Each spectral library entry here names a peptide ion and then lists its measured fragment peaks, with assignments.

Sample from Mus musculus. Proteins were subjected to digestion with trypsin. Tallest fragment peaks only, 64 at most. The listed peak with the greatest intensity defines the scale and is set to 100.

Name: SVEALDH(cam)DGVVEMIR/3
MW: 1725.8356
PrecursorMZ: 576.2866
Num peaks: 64
102.055 7 immonium E
104.053 7 immonium M
105.066 3
110.072 5 immonium H
114.092 9
120.081 13
129.102 11
130.086 3
136.076 24
147.112 6
159.113 100 a2
167.093 9
173.092 3 internal EA-28
175.090 3
175.119 14 y1
183.148 3
187.089 2
187.107 23 b2
201.087 5 internal EA
201.123 4 internal VE-28
207.113 12
211.144 5
216.097 2
229.118 6 internal VE
235.107 7
288.201 2 y2
310.115 7 internal DH(cam)
316.152 3 b3
366.149 3
385.255 4
419.241 9 y3
452.216 3
463.252 3
517.259 3
531.312 4
548.290 22 y4
556.779 19 y9^2
581.258 4
595.276 4
596.773 3
605.275 3
614.291 11 y10^2
616.329 3
647.353 13 y5
670.834 10 y11^2
680.329 4
706.354 15 y12^2
717.393 7
738.303 4
753.352 3
761.868 20 y13-18^2
770.874 32 y13^2
777.313 2
788.433 8
803.443 17 y7
876.378 4
894.399 3
910.445 4
918.468 16 y8
981.428 3 b9
990.495 3
993.457 3
1112.552 5 y9
1227.569 4 y10
Est. probability: 0.90

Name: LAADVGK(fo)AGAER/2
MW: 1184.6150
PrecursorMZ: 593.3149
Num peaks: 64
101.071 4
102.055 4 immonium E
104.053 3
110.071 8
115.087 3
120.081 14
129.102 25
130.086 7
136.076 13
147.113 11
157.133 35 a2
158.092 4 y1-17
159.076 7 internal AD-28
171.113 4
173.128 3
175.119 20 y1
185.128 56 b2
187.071 10 internal AD
187.107 7 internal DV-28
204.134 3
213.159 3
214.118 4 internal GK(fo)
215.103 4 internal DV
226.119 4
231.097 5
240.133 5
256.165 9 b3
258.108 11 internal AAD
260.195 7
282.111 3
285.010 7
286.140 4 internal ADV
294.181 5
299.062 3
300.118 4
311.172 4
329.182 6
334.139 12
355.069 17
357.174 8 internal AADV
371.192 20 b4
375.197 3 y3
391.235 10
399.223 5
408.222 6 y8^2
425.236 3
432.221 15 y4
442.267 7 a5
470.262 4 b5
499.249 4
503.255 26 y5
575.283 3
659.350 11 y6
699.348 4 y7-17
716.367 100 y7
727.414 3
761.353 4
815.437 35 y8
881.393 3
889.398 4
930.464 35 y9
988.475 3
1001.499 45 y10
1072.536 15 y11
Est. probability: 0.90